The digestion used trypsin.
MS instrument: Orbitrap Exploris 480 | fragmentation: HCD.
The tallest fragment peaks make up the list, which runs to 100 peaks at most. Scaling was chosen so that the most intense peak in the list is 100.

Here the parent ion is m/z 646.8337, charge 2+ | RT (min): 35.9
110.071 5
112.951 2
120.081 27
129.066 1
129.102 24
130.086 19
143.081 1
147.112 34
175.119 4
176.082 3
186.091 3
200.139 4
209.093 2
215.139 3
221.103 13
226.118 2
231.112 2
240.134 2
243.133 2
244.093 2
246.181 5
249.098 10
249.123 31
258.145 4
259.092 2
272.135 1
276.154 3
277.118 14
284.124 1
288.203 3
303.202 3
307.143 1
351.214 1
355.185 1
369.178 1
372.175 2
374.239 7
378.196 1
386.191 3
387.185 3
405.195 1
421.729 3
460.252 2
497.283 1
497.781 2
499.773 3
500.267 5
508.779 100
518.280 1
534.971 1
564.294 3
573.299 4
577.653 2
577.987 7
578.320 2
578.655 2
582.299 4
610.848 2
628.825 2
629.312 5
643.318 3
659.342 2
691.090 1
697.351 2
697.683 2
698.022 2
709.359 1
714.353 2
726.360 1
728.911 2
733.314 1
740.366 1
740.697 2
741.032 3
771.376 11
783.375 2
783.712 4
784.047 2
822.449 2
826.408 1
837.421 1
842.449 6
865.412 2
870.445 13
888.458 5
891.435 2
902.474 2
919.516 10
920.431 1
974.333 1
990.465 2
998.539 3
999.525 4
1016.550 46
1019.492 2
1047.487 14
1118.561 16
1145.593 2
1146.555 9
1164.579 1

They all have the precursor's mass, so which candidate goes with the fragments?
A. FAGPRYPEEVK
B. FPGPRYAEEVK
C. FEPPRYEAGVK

Answer: C
Matched ions (b and y): 6 for A, 6 for B and 14 for C.

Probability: 99%
Peak identities:
147.112	y1
246.181	y2
303.202	y3
374.239	y4
822.449	y7
460.252	y8++
1016.550	y9
508.779	y9++
1145.593	y10
573.299	y10++
277.118	b2
990.465	b8
1047.487	b9
1146.555	b10
129.102	y1-H2O
130.086	y1-NH3
902.474	y8-NH3
998.539	y9-H2O
999.525	y9-NH3
499.773	y9-H2O++
500.267	y9-NH3++
564.294	y10-H2O++
387.185	b6-NH3++
249.123	a2
1019.492	a9
1118.561	a10
129.066	internal AG
351.214	internal PPR
643.318	internal PPRYE
714.353	internal PPRYEA
120.081	imm F